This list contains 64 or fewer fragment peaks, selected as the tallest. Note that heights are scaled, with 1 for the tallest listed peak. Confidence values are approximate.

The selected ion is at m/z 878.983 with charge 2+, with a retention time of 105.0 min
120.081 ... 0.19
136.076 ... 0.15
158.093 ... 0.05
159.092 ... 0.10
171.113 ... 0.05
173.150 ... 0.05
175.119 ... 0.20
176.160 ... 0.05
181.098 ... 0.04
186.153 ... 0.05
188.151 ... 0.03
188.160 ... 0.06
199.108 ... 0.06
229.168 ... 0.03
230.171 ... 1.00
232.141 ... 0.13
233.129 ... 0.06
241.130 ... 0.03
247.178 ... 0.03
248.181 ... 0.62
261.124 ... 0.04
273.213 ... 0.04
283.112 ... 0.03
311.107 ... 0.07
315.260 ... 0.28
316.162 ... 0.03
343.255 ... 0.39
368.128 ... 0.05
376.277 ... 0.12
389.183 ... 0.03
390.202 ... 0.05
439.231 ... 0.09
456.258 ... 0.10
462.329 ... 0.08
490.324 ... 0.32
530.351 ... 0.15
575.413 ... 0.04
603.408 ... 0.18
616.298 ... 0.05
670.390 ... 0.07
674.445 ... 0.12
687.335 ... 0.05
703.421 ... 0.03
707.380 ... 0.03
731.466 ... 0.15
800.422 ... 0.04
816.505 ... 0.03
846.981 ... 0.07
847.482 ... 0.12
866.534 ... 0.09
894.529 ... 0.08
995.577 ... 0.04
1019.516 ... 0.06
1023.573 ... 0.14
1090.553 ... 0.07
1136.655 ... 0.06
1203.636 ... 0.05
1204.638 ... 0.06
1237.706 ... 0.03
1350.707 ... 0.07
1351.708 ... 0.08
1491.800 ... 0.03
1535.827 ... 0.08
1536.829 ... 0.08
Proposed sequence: (+229.16)-LFLAGYELTPTM(+15.99)R
ID confidence: high, 99%
PTMs: a TMT 6/10/11-plex tag on the N-terminus and oxidation on M12
Chemical formula: C78[13C]4H130N17[15N]O22S
Calculated monoisotopic mass: 1755.9432 Da
Bonds covered: 10 of 12
Protein: Vacuolar protein sorting-associated protein 26B (Vps26b, Q8C0E2)
Observed mass: 1755.951 Da
Order not fixed by the main ion series: P10-M12
Assigned peaks: cleaved tag (230.171) | b1 (343.255) | b2 (490.324) | a1 (315.260) | y1 (175.119) | imm(F) (120.081) | b3 (603.408) | imm(Y) (136.076) | b5 (731.466) | b7 (1023.573) | b4 (674.445) | precursor-CH4SO++ 13C (847.482) | y4-CH4SO (456.258) | a6 (866.534) | a2 (462.329) | y12-CH4SO 13C (1351.708) | b6 (894.529) | precursor-CH4SO++ (846.981) | y6-CH4SO (670.390) | y10-CH4SO (1090.553) | y12-CH4SO (1350.707) | b8 (1136.655) | y9-CH4SO (1019.516) | y11-CH4SO 13C (1204.638) | y1-NH3 (158.093) | y11-CH4SO (1203.636) | a3 (575.413) | a7 (995.577) | b9 (1237.706)

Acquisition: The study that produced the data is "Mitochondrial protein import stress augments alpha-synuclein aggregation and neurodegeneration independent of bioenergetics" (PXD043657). The sample originates from Mus musculus. The sample: material: spinal cord, Triton X-100 insoluble fraction; extract: 0.5% Triton X-100 insoluble fraction. The digestion used trypsin. Mass spectrometer: Orbitrap Fusion Lumos.